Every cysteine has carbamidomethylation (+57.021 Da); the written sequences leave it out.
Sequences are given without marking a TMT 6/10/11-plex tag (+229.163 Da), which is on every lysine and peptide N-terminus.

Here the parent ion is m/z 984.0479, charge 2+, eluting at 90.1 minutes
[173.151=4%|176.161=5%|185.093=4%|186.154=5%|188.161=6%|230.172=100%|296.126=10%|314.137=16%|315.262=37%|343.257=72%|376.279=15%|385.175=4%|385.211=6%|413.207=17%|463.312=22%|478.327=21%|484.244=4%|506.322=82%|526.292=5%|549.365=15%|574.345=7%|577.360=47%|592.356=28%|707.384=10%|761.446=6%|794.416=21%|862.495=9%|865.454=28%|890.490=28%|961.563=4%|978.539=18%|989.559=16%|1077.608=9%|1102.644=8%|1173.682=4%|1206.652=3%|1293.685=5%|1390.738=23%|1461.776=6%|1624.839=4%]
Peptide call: LYAPSEVIASN[Deamidated]ESK
P(correct): 0.99
Modified residues: deamidation on N11; Formula: C82[13C]8H145N17[15N]2O29; Theoretical neutral mass: 1966.0665 Da; Precursor error: +7.5 ppm; Share of listed intensity explained: 96%; Bonds covered: 13 of 13; From protein: Putative cell wall binding repeat 2-containing protein (Dhaf_4483, B8FWI6); Location: 631-644; Taxon: Desulfitobacterium hafniense
Assigned peaks:
| m/z | ion |
|---|---|
| 185.093 | internal PS |
| 230.172 | tag ion |
| 296.126 | internal PSE-H2O |
| 314.137 | internal PSE |
| 315.262 | a1 |
| 343.257 | b1 |
| 376.279 | y1 |
| 385.175 | internal APSE |
| 413.207 | internal PSEV |
| 463.312 | y2 |
| 478.327 | a2 |
| 506.322 | b2 |
| 526.292 | internal PSEVI |
| 549.365 | a3 |
| 574.345 | y3-H2O |
| 577.360 | b3 |
| 592.356 | y3 |
| 707.384 | y4 |
| 761.446 | b5 |
| 794.416 | y5 |
| 862.495 | a6 |
| 865.454 | y6 |
| 890.490 | b6 |
| 961.563 | a7 |
| 978.539 | y7 |
| 989.559 | b7 |
| 1077.608 | y8 |
| 1102.644 | b8 |
| 1173.682 | b9 |
| 1206.652 | y9 |
| 1293.685 | y10 |
| 1390.738 | y11 |
| 1461.776 | y12 |
| 1624.839 | y13 |

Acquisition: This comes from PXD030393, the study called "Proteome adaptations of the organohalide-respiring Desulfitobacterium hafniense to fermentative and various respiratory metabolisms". Sample species: Desulfitobacterium hafniense DCB-2. Sample conditions: strain: DCB-2; material: cells; extract: OFF-Gel peptide fraction; fraction: 01. Protease for the digest: trypsin. MS2 spectra: HCD, acquired on Orbitrap Fusion Lumos.